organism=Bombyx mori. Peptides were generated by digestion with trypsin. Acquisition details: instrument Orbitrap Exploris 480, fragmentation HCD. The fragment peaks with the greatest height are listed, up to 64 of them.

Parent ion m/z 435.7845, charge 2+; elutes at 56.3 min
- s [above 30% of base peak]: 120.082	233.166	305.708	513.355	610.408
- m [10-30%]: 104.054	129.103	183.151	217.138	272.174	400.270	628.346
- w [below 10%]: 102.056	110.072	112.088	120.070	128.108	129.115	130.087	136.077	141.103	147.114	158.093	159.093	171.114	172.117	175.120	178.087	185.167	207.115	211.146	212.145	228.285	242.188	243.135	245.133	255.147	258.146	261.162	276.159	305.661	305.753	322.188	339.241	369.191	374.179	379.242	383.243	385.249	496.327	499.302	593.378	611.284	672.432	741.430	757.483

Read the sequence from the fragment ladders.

Taking the precursor at m/z 435.7845 with its charge of 2+, we get a neutral mass of 869.554 Da.

y series, read from the C-terminus, starting from water plus a proton (19.018):
y1 175.120: +156.102 = R
y2 272.174: +97.054 = P
y3 400.270: +128.096 = K
y4 513.355: +113.085 = L/I
y5 610.408: +97.053 = P
y6 757.483: +147.075 = F
Beyond the last y ion, up to the whole peptide (MH+): 113.08 = L/I

The peptide matched here is LFPLKPR; its mass is calculated as 869.549 Da. The steps do not tell L from I, so the letters chosen there are not shown by the ladders.

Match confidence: 99%
Assigned peaks: 112.088 immonium R-NH3 | 120.082 immonium F | 129.115 immonium R | 158.093 y1-NH3 | 175.120 y1 | 183.151 int PL-CO | 211.146 int PL | 233.166 a2 | 242.188 int LK | 255.147 y2-NH3 | 261.162 b2 | 272.174 y2 | 305.708 y5²⁺ | 339.241 int PLK | 379.242 y6²⁺ | 383.243 y3-NH3 | 400.270 y3 | 496.327 y4-NH3 | 513.355 y4 | 593.378 y5-NH3 | 610.408 y5 | 757.483 y6
Apparently also in the isolation window: MLEINPR [z=2] - 245.133 b2 | 374.179 b3 | 499.302 y4 | 628.346 y5 | 741.430 y6